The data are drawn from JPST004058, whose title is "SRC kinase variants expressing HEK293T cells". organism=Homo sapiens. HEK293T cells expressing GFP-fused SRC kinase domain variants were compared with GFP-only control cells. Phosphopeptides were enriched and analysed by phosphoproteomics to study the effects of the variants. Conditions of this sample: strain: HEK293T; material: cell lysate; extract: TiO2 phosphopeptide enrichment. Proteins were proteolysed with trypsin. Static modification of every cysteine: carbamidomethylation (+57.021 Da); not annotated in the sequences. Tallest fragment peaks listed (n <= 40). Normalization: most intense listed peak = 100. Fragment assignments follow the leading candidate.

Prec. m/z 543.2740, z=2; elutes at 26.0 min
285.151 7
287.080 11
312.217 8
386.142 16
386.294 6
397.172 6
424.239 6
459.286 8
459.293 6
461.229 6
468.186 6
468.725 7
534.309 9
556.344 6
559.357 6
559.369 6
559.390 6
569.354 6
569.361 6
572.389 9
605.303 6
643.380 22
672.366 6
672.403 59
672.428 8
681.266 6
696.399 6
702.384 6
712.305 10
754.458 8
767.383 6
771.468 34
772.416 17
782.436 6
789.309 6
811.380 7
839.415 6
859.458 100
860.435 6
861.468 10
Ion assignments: y4+ at 459.293; y6+ at 672.403; y7+ at 771.468; b7+ at 811.380; y7-NH3+ at 754.458; b6-NH3+ at 681.266; a2+ at 287.080; a3+ at 386.142
Shortlist: {"Y[Phospho]AVNVALQK": 0.99}
Mods: phosphorylation on Y1; Formula: C46H77N12O16P; Calculated monoisotopic mass: 1084.5318 Da; Protein's organism: Homo sapiens; Observed mass: 1084.533 Da; Stretches of unproven order: Y1-A2, N4-V5, A6-L7, Q8-K9